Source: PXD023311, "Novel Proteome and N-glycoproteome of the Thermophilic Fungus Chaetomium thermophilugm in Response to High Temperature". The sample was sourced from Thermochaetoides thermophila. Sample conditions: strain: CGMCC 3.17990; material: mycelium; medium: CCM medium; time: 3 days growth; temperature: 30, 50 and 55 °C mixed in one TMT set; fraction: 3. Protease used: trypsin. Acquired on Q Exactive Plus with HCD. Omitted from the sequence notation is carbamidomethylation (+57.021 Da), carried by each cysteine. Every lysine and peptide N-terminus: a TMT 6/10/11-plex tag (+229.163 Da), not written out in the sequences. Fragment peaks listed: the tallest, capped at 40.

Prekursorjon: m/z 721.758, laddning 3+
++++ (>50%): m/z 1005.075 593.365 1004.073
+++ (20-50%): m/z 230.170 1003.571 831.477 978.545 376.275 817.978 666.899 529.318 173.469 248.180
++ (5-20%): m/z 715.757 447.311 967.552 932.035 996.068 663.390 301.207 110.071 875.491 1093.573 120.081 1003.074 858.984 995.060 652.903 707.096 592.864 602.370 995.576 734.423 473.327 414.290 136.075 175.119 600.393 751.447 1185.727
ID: AIDAIKDFPASEAK
Confidence in the match: confident, 99%
Theoretical neutral mass: 2162.2556 Da
Intensity explained: 54%
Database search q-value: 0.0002
Protein match: Hexaprenyl pyrophosphate synthetase-like protein (CTHT_0016730, G0S2C3)
Organism: Chaetomium thermophilum
Measured neutral mass: 2162.252 Da
Stretches of unproven order: A4-K6, S11-E12
Peaks accounted for: y1 376.275; y2 447.311; y4 663.390; y5 734.423; y6 831.477; y7 978.545; y8 1093.573; y11++ 817.978; y12++ 875.491; y13++ 932.035; b1 301.207; b2 414.290; b3 529.318; b7 1185.727; b7++ 593.365; b8++ 666.899; b12++ 858.984; precursor-H2O+++ 715.757; imm(F) 120.081; intact tag 230.170